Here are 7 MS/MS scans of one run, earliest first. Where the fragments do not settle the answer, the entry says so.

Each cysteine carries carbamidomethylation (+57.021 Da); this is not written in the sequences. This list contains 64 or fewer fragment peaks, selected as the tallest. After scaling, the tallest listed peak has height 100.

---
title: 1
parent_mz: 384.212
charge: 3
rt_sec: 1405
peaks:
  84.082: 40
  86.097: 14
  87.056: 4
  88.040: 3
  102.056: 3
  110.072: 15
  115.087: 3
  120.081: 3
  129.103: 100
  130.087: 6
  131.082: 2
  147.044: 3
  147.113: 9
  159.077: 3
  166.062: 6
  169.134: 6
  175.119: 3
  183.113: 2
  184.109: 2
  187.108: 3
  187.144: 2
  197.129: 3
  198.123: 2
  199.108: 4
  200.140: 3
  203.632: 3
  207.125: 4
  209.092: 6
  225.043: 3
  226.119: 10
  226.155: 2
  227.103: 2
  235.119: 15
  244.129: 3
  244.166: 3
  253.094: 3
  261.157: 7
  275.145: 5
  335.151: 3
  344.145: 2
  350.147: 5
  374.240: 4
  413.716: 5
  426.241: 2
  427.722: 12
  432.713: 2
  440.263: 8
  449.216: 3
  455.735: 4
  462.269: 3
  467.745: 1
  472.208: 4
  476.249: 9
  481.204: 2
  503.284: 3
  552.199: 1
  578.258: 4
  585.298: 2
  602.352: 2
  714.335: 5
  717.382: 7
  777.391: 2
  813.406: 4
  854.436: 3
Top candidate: AKPHDVEINK, probability 99%
Intensity explained: 67% | Cleavages seen: 8 of 9 | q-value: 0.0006 | Specificity: one end was not made by the enzyme
Matched peaks: y1-H2O+ = 129.103; imm(K-NH3) = 84.082; imm(H) = 110.072; imm(L/I) = 86.097; y7++ = 427.722; y8++ = 476.249; y1+ = 147.113; y2+ = 261.157; y6+ = 717.382; y1-NH3+ = 130.087; internal PHD = 350.147; b5++ = 275.145; imm(N) = 87.056; internal PHDVE = 578.258; y3+ = 374.240; y2-NH3+ = 244.129; internal PHDV = 449.216; y4+ = 503.284; b2+ = 200.140; imm(D) = 88.040; y7+ = 854.436; imm(E) = 102.056; internal HDVE = 481.204; y5+ = 602.352; b2-NH3+ = 183.113; internal DVE = 344.145; y2++ = 131.082; b7+ = 777.391

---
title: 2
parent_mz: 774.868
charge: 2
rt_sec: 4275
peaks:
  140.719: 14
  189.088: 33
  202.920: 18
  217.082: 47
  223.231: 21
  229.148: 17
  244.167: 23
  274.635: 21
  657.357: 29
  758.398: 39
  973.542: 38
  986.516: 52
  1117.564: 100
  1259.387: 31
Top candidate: SESQMDITDINAPK, probability 90%
Intensity explained: 67% | Cleavages seen: 6 of 13 | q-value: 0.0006
Matched peaks: y10+ = 1117.564; y9+ = 986.516; b2+ = 217.082; y7+ = 758.398; a2+ = 189.088; y6+ = 657.357; y2+ = 244.167

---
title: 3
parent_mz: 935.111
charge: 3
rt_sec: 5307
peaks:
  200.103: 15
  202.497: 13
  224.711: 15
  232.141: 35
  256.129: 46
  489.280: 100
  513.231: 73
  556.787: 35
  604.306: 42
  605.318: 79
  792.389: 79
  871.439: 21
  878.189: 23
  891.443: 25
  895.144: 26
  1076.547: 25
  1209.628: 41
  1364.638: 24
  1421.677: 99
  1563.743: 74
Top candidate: HGLNRTDYYIMN[+0.9840]DPQLSFLDAYR, probability 45% / HGLN[+0.9840]RTDYYIMNDPQLSFLDAYR, probability 10% / another sequence or form, probability 45%
Matched peaks for the leading candidate: y12-H2O+ = 1421.677; y10++ = 605.318; y10+ = 1209.628; y9++ = 556.787; b11+ = 1364.638; y7+ = 871.439

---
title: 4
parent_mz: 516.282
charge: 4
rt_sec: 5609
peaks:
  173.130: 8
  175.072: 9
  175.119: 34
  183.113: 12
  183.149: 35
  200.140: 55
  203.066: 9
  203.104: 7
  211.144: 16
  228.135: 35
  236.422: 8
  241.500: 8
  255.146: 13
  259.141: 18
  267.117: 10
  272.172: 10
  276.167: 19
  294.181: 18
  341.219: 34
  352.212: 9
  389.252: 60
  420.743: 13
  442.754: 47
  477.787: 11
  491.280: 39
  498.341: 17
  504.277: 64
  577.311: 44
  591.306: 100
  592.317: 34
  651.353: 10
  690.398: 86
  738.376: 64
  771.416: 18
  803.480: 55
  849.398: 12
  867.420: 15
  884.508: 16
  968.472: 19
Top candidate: FKHASSILPITEFSDITR, probability 99%
Intensity explained: 54% | Cleavages seen: 11 of 17 | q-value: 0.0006 | Specificity: one end was not made by the enzyme
Matched peaks: y5+ = 591.306; y4+ = 504.277; y6+ = 738.376; y3+ = 389.252; b8++ = 442.754; b9++ = 491.280; internal LP-CO = 183.149; y1+ = 175.119; b2+ = 276.167; y8+ = 968.472; b7+ = 771.416; b2-NH3+ = 259.141; b8+ = 884.508; internal LP = 211.144; y7+ = 867.420; y7-H2O+ = 849.398; internal SS = 175.072; internal SD = 203.066

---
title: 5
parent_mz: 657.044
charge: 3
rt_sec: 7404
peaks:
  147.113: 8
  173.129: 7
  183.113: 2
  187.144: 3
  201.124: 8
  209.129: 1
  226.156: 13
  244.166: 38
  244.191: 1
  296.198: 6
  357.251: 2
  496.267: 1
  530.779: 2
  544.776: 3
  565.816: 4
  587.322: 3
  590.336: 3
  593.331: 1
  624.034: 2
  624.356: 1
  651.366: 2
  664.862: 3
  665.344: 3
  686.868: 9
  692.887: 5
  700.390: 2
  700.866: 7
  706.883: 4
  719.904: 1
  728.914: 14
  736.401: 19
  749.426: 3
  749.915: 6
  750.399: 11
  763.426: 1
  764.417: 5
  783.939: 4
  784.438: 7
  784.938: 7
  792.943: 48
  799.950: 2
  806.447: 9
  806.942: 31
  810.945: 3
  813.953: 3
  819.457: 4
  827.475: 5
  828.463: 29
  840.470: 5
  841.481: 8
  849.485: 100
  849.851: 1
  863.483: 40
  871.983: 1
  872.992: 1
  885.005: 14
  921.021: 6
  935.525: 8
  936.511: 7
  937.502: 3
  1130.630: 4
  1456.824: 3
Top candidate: unassigned

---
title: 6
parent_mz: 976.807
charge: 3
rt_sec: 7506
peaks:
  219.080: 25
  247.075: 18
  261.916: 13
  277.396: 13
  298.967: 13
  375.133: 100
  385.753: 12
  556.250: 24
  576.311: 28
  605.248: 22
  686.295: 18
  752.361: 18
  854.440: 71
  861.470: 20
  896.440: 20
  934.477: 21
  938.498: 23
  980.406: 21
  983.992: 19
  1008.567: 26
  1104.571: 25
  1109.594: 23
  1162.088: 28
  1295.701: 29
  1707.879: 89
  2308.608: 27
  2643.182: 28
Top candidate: DMQMVDLQTGTPWESVTFTALGTDRK at M+1, probability 90%
Intensity explained: 70% | Cleavages seen: 11 of 25 | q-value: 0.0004
Matched peaks: b3+ = 375.133; y15+ = 1707.879; y15++ = 854.440; y12+ = 1295.701; y21++ = 1162.088; y5+ = 576.311; y9+ = 1008.567; a2+ = 219.080; y20++ = 1104.571; y10+ = 1109.594; b5+ = 605.248; y8+ = 861.470; y16-NH3++ = 896.440; y18++ = 983.992; b2+ = 247.075

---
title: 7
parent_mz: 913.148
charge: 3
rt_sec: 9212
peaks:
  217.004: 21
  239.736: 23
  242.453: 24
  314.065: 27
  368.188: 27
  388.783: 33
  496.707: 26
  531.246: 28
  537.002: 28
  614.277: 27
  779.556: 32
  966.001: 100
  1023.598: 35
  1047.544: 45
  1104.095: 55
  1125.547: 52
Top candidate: DVDSLLYVDTDVLFLRPVDDIWK at M+1, probability 60% / another sequence or form, probability 40%
Matched peaks: y16++ = 966.001; y18++ = 1104.095; y17++ = 1047.544

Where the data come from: The sample under study is from Mus musculus. Ten commonly used mouse syngeneic tumor models were characterised by proteomics, alongside genomics and transcriptomics, to compare them with human tumors for immuno-oncology model selection. Cells grown in vitro and tumors grown in immunocompetent strain-matched mice were split into membrane-enriched and soluble fractions. These runs are membrane fractions, one per model. The sample: strain: RENCA; tumor type: renal cancer; extract: membrane-enriched fraction. Protease used: trypsin. Mass spectrometer: Q Exactive. Fragmentation method: HCD.